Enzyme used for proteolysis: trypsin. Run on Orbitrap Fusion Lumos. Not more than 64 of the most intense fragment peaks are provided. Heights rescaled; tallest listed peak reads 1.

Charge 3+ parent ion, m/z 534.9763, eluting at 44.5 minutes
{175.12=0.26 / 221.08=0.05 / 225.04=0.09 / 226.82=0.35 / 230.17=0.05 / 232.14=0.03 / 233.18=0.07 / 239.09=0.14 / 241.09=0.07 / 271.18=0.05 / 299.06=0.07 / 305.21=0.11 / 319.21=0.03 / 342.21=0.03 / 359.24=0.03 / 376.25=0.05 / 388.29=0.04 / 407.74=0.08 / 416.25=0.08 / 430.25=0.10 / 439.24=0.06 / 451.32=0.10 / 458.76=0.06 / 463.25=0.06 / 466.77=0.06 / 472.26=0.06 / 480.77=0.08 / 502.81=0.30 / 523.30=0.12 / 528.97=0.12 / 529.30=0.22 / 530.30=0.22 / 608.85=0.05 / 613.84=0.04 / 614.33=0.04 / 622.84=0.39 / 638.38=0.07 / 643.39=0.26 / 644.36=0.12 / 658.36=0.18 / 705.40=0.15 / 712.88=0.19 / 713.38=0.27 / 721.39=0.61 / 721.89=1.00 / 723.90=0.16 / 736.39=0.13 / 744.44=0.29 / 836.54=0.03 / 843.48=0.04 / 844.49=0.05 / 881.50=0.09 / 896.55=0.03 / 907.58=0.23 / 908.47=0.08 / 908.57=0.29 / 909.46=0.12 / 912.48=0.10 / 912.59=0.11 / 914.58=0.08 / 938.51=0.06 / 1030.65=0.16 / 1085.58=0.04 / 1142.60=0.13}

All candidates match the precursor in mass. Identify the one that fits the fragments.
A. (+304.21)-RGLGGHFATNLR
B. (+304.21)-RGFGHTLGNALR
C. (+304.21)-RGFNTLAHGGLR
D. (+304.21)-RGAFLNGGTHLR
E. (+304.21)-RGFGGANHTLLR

B, which is (+304.21)-RGFGHTLGNALR. b and y ions that find a matching peak: 5 for A, 13 for B, 5 for C, 4 for D and 6 for E.

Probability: 99%
Fragment ions: 175.12 is y1+, 271.18 is y2-NH3+, 305.21 is whole tag, 342.21 is y3-NH3+, 359.24 is y3+, 430.25 is b5++, 472.26 is b6-NH3++, 480.77 is b6++, 528.97 is precursor-H2O+++, 529.30 is precursor-NH3+++, 530.30 is y5+, 613.84 is b9-H2O++, 614.33 is b9-NH3++, 622.84 is b9++, 643.39 is y6+, 658.36 is b10++, 705.40 is b4-NH3+, 744.44 is y7+, 881.50 is y8+, 938.51 is y9+, 1085.58 is y10+, 1142.60 is y11+